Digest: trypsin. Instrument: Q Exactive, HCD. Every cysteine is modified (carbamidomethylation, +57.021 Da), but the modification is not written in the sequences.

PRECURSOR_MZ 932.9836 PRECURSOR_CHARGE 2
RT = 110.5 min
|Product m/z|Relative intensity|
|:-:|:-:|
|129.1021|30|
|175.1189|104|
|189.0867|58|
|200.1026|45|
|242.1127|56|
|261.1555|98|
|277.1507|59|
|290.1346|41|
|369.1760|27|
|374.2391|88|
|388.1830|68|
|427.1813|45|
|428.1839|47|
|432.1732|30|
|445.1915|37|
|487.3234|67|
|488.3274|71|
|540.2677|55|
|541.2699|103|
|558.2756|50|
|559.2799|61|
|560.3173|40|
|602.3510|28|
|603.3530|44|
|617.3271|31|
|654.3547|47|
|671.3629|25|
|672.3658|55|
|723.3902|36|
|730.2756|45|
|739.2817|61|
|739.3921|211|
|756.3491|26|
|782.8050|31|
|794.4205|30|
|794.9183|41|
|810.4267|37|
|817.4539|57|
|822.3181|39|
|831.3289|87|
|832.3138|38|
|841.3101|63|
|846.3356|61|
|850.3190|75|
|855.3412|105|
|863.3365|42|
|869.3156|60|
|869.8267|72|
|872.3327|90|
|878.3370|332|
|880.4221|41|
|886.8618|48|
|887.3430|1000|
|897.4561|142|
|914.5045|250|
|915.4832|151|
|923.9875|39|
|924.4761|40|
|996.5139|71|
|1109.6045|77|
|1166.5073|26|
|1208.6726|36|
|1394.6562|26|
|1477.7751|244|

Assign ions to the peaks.
175.1189  y1 +R
723.3902  y7
810.4267  y8 +S
897.4561  y9 +S
996.5139  y10 +V
1109.6045  y11 +L
1208.6726  y12 +V
1477.7751  y15 +PGD
739.3921  y15++
189.0867  b2 +ST
388.1830  b4 +AQ
756.3491  b8
880.4221  y9-NH3
794.4205  y16-H2O++
242.1127  b3-H2O
369.1760  internal PGDV
794.9183  y16-H2O++ isotope

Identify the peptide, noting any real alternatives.
STAQPGDVLVSSGPHGLSR
Confidence: secure, 99%

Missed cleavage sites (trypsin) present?
No.

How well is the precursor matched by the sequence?
Calculated m/z 932.9792 implies an error of +4.7 ppm.